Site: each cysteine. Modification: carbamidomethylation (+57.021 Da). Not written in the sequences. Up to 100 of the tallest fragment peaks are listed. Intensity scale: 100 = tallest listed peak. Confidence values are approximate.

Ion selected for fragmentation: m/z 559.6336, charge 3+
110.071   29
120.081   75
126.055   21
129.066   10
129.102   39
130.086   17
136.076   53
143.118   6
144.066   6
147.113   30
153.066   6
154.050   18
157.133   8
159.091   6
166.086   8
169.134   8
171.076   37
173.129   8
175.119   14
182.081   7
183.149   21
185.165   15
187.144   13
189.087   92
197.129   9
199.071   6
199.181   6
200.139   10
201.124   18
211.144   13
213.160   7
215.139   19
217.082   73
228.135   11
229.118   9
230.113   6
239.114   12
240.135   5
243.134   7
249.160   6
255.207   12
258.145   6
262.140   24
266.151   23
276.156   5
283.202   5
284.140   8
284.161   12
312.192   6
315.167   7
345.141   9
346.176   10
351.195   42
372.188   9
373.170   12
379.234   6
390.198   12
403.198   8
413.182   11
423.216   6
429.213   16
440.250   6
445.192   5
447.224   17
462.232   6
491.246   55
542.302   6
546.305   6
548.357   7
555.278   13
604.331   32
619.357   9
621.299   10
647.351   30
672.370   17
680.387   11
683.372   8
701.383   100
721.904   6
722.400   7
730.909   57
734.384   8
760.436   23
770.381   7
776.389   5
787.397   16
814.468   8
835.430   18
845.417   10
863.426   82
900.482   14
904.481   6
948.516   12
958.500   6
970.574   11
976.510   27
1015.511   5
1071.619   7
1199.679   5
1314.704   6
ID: SETFRLELPLTQDK
Confidence in the match: 99%
Other candidates: -
Molecular formula: C74H121N19O25
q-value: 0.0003
Order not shown by the fragments: S1-E2, F4-R5
Matched peaks:
| m/z | ion |
|---|---|
| 701.383 | y6 |
| 189.087 | a2 |
| 863.426 | b7 |
| 120.081 | imm. F |
| 217.082 | b2 |
| 730.909 | y12(2+) |
| 491.246 | y4 |
| 351.195 | y6(2+) |
| 129.102 | y1-H2O |
| 604.331 | y5 |
| 147.113 | y1 |
| 976.510 | b8 |
| 262.140 | y2 |
| 183.149 | internal LP-CO |
| 215.139 | internal LT |
| 835.430 | a7 |
| 130.086 | y1-NH3 |
| 211.144 | internal LP |
| 187.144 | internal LT-CO |
| 555.278 | internal PLTQD |
| 948.516 | a8 |
| 373.170 | y3-NH3 |
| 390.198 | y3 |
| 680.387 | y11(2+) |
| 621.299 | b5 |
| 845.417 | b7-H2O |
| 372.188 | y3-H2O |
| 197.129 | internal LT-H2O |
| 345.141 | internal TQD |
| 814.468 | y7 |
| 734.384 | b6 |
| 683.372 | y6-H2O |
| 243.134 | internal LE |
| 722.400 | y12-NH3(2+) |
| 230.113 | internal TQ |
| 958.500 | b8-H2O |
| 312.192 | internal PLT |
| 440.250 | internal PLTQ |
| 199.071 | b2-H2O |
| 721.904 | y12-H2O(2+) |
| 423.216 | b7-H2O(2+) |
| 546.305 | internal FRLE |

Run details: Digestion of the proteins employed trypsin. Instrument = Orbitrap Exploris 480; fragmentation = HCD.